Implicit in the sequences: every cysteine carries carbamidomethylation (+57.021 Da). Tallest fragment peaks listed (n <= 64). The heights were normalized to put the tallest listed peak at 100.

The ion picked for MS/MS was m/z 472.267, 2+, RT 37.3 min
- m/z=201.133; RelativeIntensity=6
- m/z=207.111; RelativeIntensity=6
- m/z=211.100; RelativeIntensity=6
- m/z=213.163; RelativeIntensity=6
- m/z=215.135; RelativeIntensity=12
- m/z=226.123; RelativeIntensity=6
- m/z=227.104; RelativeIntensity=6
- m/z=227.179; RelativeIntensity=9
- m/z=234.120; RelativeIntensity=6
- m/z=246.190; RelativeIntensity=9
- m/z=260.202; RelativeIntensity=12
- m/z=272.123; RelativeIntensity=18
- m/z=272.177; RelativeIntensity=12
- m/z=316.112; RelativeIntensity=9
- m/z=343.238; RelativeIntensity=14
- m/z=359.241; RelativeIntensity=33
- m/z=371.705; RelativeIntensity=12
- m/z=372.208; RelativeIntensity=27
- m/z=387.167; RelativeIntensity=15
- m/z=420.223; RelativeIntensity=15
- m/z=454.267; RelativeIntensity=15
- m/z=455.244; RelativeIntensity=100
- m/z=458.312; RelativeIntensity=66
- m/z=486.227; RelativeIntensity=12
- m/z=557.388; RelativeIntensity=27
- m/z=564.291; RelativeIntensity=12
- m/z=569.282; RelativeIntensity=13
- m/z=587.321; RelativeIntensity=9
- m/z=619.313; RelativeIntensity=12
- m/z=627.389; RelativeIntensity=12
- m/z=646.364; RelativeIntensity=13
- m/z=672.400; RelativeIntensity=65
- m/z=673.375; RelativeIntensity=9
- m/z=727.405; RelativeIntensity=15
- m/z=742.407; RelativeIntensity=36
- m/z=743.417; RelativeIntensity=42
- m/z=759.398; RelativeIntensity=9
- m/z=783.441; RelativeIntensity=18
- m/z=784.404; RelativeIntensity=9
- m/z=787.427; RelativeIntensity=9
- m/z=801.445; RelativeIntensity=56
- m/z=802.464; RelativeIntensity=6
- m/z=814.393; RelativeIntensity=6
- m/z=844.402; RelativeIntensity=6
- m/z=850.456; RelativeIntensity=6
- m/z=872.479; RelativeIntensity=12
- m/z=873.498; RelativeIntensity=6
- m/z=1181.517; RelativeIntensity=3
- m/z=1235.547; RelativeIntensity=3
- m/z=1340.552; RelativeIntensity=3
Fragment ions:
| m/z | ion |
|---|---|
| 359.241 | y3 |
| 458.312 | y4 |
| 557.388 | y5 |
| 672.400 | y6 |
| 801.445 | y7 |
| 872.479 | y8 |
| 272.123 | b3 |
| 486.227 | b5 |
| 783.441 | y7-18 |
| 784.404 | y7-17 |
| 316.112 | int AED |
First choice: AAEDVVALR - very strong
PTMs: none
Formula: C40H70N12O14
Calculated monoisotopic mass: 942.5134 Da
Share of listed intensity explained: 38%
Cleavages seen: 6 of 8
Precursor neutral mass: 942.519 Da
Order taken from the database: A7-R9

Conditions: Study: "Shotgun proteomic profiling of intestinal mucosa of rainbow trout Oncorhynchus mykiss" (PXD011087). The biological material was derived from Oncorhynchus mykiss. Rainbow trout were bath-exposed to Yersinia ruckeri biotype 1 (CSF007-82) or biotype 2 (A7959-11), or mock-exposed to sterile broth, and the posterior intestinal mucosa was sampled to profile proteome changes. Pools of three fish form three biological replicates per group; these runs are the information-dependent acquisition runs at 3 days post exposure. The sample: material: posterior intestinal mucosa; treatment: Yersinia ruckeri biotype 1 (CSF007-82) bath exposure; time: 3 days post exposure; extract: FASP tryptic digest. Digestion enzyme: trypsin. Measurements were performed with TripleTOF 5600 as the instrument.